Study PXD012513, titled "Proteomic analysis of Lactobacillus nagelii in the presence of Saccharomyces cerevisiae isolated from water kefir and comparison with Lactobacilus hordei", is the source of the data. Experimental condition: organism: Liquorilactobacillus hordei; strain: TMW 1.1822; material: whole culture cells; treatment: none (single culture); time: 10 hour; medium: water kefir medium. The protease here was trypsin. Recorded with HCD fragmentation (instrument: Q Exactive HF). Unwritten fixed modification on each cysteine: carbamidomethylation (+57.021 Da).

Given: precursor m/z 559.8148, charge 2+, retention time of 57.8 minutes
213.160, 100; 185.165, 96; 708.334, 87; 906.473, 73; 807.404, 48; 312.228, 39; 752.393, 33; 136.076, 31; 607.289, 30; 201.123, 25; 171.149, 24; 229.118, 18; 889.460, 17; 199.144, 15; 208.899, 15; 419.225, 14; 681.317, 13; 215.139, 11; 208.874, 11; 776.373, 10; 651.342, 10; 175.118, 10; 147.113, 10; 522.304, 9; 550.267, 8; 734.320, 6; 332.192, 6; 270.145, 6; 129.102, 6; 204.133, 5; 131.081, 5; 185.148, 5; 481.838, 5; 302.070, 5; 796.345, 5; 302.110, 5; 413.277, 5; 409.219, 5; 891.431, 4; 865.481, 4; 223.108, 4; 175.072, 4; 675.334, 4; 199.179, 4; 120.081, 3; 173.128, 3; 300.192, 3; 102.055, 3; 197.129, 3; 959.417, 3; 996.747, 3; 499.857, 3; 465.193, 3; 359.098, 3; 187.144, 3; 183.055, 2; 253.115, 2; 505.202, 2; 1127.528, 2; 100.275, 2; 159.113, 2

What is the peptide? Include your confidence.
1. LVVVTGMSGAGK 99%

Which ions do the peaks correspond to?
b2 (213.160) | a2 (185.165) | y8 (708.334) | y10 (906.473) | y9 (807.404) | b3 (312.228) | y7 (607.289) | internal-VT (201.123) | internal-VV-CO (171.149) | internal-VV (199.144) | y5 (419.225) | y1 (147.113) | y6 (550.267) | y4 (332.192) | y1-H2O (129.102) | y2 (204.133) | internal-VT-CO (173.128) | internal-VVT (300.192)

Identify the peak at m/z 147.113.
The ion observed at m/z 147.113 is y1. It represents the last residue (K), charge 1+.

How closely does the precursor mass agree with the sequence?
The m/z should be 559.8155 in theory, so the error is -1.3 ppm.

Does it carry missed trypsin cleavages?
Missed cleavages: none.

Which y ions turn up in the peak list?
y1, y2, y4, y5, y6, y7, y8, y9 and y10.